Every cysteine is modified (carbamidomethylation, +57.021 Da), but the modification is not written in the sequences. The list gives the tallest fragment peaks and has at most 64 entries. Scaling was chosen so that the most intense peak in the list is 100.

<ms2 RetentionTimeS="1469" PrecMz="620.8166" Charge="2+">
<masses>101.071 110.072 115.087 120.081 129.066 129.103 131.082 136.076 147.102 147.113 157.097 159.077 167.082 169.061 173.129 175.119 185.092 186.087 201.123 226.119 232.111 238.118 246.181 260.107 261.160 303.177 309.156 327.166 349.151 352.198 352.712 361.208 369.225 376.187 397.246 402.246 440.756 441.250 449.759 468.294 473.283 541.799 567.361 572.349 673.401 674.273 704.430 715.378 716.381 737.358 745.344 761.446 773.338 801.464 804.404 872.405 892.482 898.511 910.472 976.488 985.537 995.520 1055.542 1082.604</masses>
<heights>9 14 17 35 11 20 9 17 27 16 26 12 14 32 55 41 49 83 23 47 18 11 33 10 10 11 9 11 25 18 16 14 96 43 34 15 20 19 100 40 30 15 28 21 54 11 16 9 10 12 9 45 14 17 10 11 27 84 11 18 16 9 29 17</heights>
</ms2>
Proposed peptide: GQYMGHVVPPR
Assignment confidence: 0.99
Modifications: none
Formula: C55H85N17O14S
Calculated monoisotopic mass: 1239.6183 Da
Precursor mass error: +0.3 ppm
Intensity explained: 36%
Cleavages seen: 8 of 10
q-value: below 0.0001
From protein: Flagellar associated protein (CHLRE_05g238280v5, A0A2K3DSZ7)
Protein positions: 101-111
Protein's organism: Chlamydomonas reinhardtii
Observed mass: 1239.619 Da
Order not fixed by the main ion series: G1-Q2
Assignments:
101.071	imm(Q)
110.072	imm(H)
136.076	imm(Y)
169.061	b2-NH3
175.119	y1
186.087	b2
349.151	b3
352.198	y3-NH3
352.712	y6++
369.225	y3
468.294	y4
567.361	y5
674.273	b6
704.430	y6
745.344	a7
761.446	y7
773.338	b7
872.405	b8
892.482	y8
1055.542	y9
Likely co-fragmented peptide: ASPSPQTVAVAGR (2+, m/z 620.84): b2 159.077, y3 303.177, y4 402.246, y5 473.283, y6 572.349, y7 673.401, y9 898.511, y10 985.537

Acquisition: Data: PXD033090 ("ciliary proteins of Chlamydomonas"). The sample under study is from Chlamydomonas reinhardtii. Cleavage enzyme: trypsin. Tandem mass spectra were obtained on Q Exactive HF by means of HCD fragmentation.